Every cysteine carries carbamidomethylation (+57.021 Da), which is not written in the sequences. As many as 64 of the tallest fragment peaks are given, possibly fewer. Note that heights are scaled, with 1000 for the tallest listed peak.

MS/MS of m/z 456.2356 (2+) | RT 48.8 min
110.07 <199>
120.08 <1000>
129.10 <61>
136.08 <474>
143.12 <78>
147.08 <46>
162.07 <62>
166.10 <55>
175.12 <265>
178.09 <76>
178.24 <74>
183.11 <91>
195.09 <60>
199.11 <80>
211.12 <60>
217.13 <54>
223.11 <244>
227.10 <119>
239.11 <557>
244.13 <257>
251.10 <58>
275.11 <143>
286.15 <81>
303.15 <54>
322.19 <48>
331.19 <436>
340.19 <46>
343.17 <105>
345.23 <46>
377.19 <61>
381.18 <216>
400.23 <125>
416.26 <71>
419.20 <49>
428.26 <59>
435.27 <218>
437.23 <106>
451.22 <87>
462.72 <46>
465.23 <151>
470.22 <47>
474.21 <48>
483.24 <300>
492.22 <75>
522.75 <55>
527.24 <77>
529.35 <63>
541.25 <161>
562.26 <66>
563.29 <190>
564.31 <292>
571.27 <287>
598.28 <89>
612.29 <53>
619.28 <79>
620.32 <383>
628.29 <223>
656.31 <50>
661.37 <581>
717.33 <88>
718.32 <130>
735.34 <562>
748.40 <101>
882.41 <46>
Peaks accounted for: 175.12 [y1 +R], 322.19 [y2 +F], 435.27 [y3 +L], 564.31 [y4 +E], 661.37 [y5 +P], 331.19 [y5^2], 748.40 [y6 +S], 251.10 [b2 +YS], 223.11 [a2], 340.19 [int. PEL], 120.08 [immonium F], 136.08 [immonium Y]
Ranked matches:
1. YSPELFR (0.99)
Molecular formula: C43H62N10O12; Error: +2.0 ppm; Intensity explained: 37%; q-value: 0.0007; Source protein: DUF115 domain-containing protein (Moth_0762, Q2RKF9); Order taken from the database: none

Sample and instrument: Sample: Moorella thermoacetica ATCC 39073. Experimental condition: strain: ATCC 39073. Enzymatic digestion was performed using trypsin. For these measurements the instrument was Orbitrap Fusion Lumos and fragmentation was done by HCD.